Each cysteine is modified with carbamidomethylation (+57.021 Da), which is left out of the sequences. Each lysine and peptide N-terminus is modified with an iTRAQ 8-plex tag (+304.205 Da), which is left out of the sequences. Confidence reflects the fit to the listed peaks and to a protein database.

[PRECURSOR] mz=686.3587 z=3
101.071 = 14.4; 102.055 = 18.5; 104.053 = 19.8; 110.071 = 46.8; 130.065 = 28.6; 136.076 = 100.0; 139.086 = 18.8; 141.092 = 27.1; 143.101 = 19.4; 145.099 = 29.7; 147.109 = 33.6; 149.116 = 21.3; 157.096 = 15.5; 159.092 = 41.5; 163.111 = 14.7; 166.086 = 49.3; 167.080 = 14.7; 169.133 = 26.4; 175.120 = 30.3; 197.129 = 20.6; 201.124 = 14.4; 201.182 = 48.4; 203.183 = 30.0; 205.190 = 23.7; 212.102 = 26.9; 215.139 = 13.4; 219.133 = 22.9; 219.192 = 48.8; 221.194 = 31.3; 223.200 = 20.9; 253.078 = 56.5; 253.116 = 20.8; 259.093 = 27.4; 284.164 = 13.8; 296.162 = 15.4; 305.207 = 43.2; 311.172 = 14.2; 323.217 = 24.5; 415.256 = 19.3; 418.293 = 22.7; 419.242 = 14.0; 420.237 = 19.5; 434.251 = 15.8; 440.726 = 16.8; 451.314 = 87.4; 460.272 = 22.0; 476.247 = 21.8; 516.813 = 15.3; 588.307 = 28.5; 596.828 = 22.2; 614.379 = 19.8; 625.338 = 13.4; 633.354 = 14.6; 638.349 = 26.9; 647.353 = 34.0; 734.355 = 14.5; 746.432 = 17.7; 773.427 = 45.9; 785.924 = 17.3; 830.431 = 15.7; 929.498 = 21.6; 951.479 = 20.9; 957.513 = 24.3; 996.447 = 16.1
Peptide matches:
1) EAFNNAYLELGGLGER: 0.90
Elemental formula: C84[13C]7H141N24[15N]O29
Calculated mass: 2056.0532 Da
Precursor mass error: +0.5 ppm
Matched intensity: 14%
Neutral mass: 2056.054 Da
Residues whose order the peaks leave open: A2-A6, Y7-L8, E9-L10, G11-E15
Fragment matches: 175.120 (y1) | 588.307 (y6) | 830.431 (y8) | 434.251 (b1) | 951.479 (b6) | 102.055 (immonium E) | 136.076 (immonium Y)

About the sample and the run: The biological material was derived from Penaeus vannamei. The sample: material: hepatopancreas; treatment: white spot syndrome virus infection; time: 12 h post infection. Digestion: trypsin. Instrument of acquisition: Q Exactive HF.